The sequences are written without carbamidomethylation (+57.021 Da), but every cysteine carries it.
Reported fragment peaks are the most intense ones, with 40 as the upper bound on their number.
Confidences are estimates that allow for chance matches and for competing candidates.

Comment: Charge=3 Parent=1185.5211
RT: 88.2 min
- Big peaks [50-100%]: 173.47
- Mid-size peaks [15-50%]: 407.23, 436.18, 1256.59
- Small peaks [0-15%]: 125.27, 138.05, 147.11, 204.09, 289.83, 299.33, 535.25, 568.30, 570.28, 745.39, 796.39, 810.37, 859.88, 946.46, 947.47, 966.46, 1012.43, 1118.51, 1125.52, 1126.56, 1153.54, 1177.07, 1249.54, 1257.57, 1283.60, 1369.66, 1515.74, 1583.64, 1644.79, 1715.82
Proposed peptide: THWGSNITDIMICAGASGVSSCMGDSGGPLVCEK
Certainty: 0.90
Mods: only the fixed ones
Chemical formula: C145H232N42O52S5
Theoretical neutral mass: 3553.5404 Da
Precursor mass error: +0.3 ppm
Explained intensity: 36%
Observed mass: 3553.541 Da
Peak identities: 147.11 y1, 436.18 y3, 535.25 y4, 745.39 y6, 796.39 b7, 946.46 y9, 1012.43 b9, 1118.51 y11, 1125.52 b10, 1249.54 y12, 1256.59 b11, 1369.66 b12, 1583.64 y15

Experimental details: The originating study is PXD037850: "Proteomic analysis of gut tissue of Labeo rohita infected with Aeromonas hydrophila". Taxon: Labeo rohita. Experimental condition: material: intestine tissue; treatment: vehicle (PBS injection); time: 48 hours post infection. The enzyme used for digestion was trypsin. Measured on Orbitrap Fusion (HCD).